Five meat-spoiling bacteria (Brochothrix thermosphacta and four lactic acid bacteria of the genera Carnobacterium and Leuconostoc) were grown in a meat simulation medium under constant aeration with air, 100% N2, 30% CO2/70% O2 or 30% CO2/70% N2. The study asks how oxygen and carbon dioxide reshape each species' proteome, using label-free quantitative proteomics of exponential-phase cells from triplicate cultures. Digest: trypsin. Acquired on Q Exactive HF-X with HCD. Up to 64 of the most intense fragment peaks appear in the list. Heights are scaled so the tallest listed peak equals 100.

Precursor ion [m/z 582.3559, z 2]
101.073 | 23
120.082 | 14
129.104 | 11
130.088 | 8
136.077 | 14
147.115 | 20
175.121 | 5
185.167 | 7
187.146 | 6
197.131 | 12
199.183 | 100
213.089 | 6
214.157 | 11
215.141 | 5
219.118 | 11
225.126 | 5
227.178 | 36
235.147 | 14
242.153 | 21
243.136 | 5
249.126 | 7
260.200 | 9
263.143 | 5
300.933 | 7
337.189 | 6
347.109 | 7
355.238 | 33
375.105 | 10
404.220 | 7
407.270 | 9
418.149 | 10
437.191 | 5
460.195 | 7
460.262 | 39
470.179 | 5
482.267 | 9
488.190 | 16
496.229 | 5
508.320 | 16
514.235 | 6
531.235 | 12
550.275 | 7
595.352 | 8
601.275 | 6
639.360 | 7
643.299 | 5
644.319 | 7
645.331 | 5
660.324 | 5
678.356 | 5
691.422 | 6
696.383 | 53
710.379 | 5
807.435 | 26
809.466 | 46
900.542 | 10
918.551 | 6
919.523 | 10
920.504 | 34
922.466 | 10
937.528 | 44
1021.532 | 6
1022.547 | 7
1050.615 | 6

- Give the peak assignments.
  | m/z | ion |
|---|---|
| 101.07 | imm. Q |
| 120.08 | imm. F |
| 129.10 | y1-H2O |
| 130.09 | y1-NH3 |
| 147.12 | y1 |
| 199.18 | a2 |
| 214.16 | int(IQ-CO) |
| 227.18 | b2 |
| 242.15 | int(IQ) |
| 249.13 | int(TF) |
| 260.20 | y2 |
| 355.24 | b3 |
| 407.27 | y3 |
| 437.19 | int(GMTF) |
| 460.26 | y8-H2O++ |
| 508.32 | y4 |
| 639.36 | y5 |
| 696.38 | y6 |
| 809.47 | y7 |
| 919.52 | y8-H2O |
| 920.50 | y8-NH3 |
| 937.53 | y8 |
| 1050.62 | y9 |

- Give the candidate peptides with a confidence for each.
  #1 IIQIGMTFIK (very strong, 99%)

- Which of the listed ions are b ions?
  b2 and b3.

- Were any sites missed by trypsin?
  No missed cleavages.

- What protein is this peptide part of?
  DNA polymerase III polC-type (KII88_07480, A0AB35G0L3, Leuconostoc gelidum), residues 25 to 34 (shared; other genes: 2).

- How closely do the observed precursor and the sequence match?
  The expected m/z is 582.3465, making the error +16.2 ppm.